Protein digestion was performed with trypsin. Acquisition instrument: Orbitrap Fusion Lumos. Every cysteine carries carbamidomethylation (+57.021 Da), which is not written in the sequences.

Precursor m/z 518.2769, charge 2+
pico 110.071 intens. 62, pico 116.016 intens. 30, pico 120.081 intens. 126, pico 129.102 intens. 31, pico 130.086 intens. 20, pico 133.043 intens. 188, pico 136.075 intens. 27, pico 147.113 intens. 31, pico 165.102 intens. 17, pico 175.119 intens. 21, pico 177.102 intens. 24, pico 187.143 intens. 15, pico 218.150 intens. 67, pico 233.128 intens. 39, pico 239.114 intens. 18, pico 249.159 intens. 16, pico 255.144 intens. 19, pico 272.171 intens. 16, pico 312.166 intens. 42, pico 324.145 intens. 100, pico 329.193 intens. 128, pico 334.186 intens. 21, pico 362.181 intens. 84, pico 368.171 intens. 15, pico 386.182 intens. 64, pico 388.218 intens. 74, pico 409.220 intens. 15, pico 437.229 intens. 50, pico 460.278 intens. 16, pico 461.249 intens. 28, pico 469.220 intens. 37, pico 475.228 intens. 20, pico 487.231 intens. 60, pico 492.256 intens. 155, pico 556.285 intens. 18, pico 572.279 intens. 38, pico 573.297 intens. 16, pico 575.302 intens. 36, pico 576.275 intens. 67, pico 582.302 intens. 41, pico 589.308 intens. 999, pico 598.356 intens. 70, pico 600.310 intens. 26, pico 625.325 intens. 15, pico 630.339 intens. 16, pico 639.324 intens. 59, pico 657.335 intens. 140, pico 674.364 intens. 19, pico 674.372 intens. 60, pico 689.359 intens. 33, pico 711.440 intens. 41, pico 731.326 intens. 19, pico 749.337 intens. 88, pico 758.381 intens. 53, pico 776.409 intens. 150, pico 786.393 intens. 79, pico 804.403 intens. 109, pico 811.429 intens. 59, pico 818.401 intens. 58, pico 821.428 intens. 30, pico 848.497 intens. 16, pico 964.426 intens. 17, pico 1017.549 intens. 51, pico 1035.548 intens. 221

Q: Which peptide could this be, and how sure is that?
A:
  [-17.0265]-QIHVDIEAK, almost certain

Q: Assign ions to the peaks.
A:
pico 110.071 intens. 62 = imm H, pico 116.016 intens. 30 = unassigned, pico 120.081 intens. 126 = unassigned, pico 129.102 intens. 31 = y1-18, pico 130.086 intens. 20 = y1-17, pico 133.043 intens. 188 = unassigned, pico 136.075 intens. 27 = unassigned, pico 147.113 intens. 31 = y1, pico 165.102 intens. 17 = unassigned, pico 175.119 intens. 21 = unassigned, pico 177.102 intens. 24 = unassigned, pico 187.143 intens. 15 = unassigned, pico 218.150 intens. 67 = y2, pico 233.128 intens. 39 = unassigned, pico 239.114 intens. 18 = unassigned, pico 249.159 intens. 16 = unassigned, pico 255.144 intens. 19 = unassigned, pico 272.171 intens. 16 = unassigned, pico 312.166 intens. 42 = unassigned, pico 324.145 intens. 100 = unassigned, pico 329.193 intens. 128 = unassigned, pico 334.186 intens. 21 = a3, pico 362.181 intens. 84 = b3, pico 368.171 intens. 15 = unassigned, pico 386.182 intens. 64 = unassigned, pico 388.218 intens. 74 = unassigned, pico 409.220 intens. 15 = unassigned, pico 437.229 intens. 50 = unassigned, pico 460.278 intens. 16 = y4, pico 461.249 intens. 28 = b4, pico 469.220 intens. 37 = unassigned, pico 475.228 intens. 20 = unassigned, pico 487.231 intens. 60 = unassigned, pico 492.256 intens. 155 = unassigned, pico 556.285 intens. 18 = unassigned, pico 572.279 intens. 38 = unassigned, pico 573.297 intens. 16 = unassigned, pico 575.302 intens. 36 = y5, pico 576.275 intens. 67 = b5, pico 582.302 intens. 41 = unassigned, pico 589.308 intens. 999 = unassigned, pico 598.356 intens. 70 = unassigned, pico 600.310 intens. 26 = unassigned, pico 625.325 intens. 15 = unassigned, pico 630.339 intens. 16 = unassigned, pico 639.324 intens. 59 = unassigned, pico 657.335 intens. 140 = unassigned, pico 674.364 intens. 19 = unassigned, pico 674.372 intens. 60 = y6, pico 689.359 intens. 33 = b6, pico 711.440 intens. 41 = unassigned, pico 731.326 intens. 19 = unassigned, pico 749.337 intens. 88 = unassigned, pico 758.381 intens. 53 = unassigned, pico 776.409 intens. 150 = unassigned, pico 786.393 intens. 79 = unassigned, pico 804.403 intens. 109 = unassigned, pico 811.429 intens. 59 = y7, pico 818.401 intens. 58 = b7, pico 821.428 intens. 30 = unassigned, pico 848.497 intens. 16 = unassigned, pico 964.426 intens. 17 = unassigned, pico 1017.549 intens. 51 = unassigned, pico 1035.548 intens. 221 = p